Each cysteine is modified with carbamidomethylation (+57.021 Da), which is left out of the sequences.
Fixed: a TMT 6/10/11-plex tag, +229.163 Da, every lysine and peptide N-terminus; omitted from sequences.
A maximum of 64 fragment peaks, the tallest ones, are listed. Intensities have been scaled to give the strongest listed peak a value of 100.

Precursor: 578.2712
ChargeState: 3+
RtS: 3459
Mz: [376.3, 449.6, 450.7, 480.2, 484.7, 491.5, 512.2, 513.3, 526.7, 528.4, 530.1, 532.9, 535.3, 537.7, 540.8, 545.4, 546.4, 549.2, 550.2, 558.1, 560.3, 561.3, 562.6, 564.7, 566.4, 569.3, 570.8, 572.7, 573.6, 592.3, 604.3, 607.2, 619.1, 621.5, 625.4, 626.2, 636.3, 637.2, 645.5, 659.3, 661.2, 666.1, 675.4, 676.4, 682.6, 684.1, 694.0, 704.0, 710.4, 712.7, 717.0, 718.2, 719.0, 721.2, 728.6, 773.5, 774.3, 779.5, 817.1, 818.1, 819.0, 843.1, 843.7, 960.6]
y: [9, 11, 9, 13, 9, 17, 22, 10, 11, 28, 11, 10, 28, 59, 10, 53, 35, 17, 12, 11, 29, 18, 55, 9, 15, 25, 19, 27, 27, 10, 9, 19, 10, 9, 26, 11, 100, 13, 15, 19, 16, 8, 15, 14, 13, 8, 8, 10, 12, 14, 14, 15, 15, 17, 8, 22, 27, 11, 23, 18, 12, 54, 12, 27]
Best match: AMNNNWHPGCFR, probability 98%
Molecular formula: C72[13C]4H110N23[15N]O19S2
Calculated mass: 1731.7925 Da
Share of listed intensity explained: 21%
Observed mass: 1731.792 Da
Order not shown by the fragments: M2-N4, P8-R12
Assignments:
- y8^2+, 537.7
- y5, 636.3
- y5 iso1, 637.2
- y11^2+, 717.0
- y6, 773.5
- b5, 774.3
- b6, 960.6

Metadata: Sample from Homo sapiens. Digestion was done with trypsin. Acquired on Orbitrap Fusion with CID. Fragment masses are of low resolution, good to about 0.5 m/z.